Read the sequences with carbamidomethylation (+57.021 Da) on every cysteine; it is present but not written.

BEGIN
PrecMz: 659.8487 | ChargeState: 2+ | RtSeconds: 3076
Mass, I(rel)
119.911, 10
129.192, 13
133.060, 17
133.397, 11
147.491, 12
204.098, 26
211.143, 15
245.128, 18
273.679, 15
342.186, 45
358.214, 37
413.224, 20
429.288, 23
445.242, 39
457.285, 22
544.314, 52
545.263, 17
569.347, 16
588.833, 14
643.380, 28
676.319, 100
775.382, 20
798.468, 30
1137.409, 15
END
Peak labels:
133.060 y_1
204.098 y_2
211.143 int PL
245.128 int PF
342.186 int PLM
358.214 int PFL
413.224 b_4-18
445.242 int SPFL
544.314 b_5
643.380 b_6
676.319 y_6
775.382 y_7
Matches:
  VSPFLVPLMMAN [85%]
Mods: none
Calculated mass: 1317.6825 Da
Mass error: +0.3 ppm
Share of listed intensity explained: 68%
Bonds covered: 4 of 11
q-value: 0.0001
Source protein: 3-oxoacyl-[acyl-carrier-protein] synthase 2 (fabF2, A0A0D8FRM2)
Residues: 123-134
Precursor neutral mass: 1317.683 Da
Residues whose order the peaks leave open: V1-L5, P7-M10

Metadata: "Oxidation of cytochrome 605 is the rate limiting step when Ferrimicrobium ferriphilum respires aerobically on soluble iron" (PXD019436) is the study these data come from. Biological source: Ferrimicrobium acidiphilum DSM 19497. Sample conditions: strain: DSM 19497; material: cells. Digestion enzyme: trypsin. Spectra from Orbitrap Fusion, fragmentation method HCD.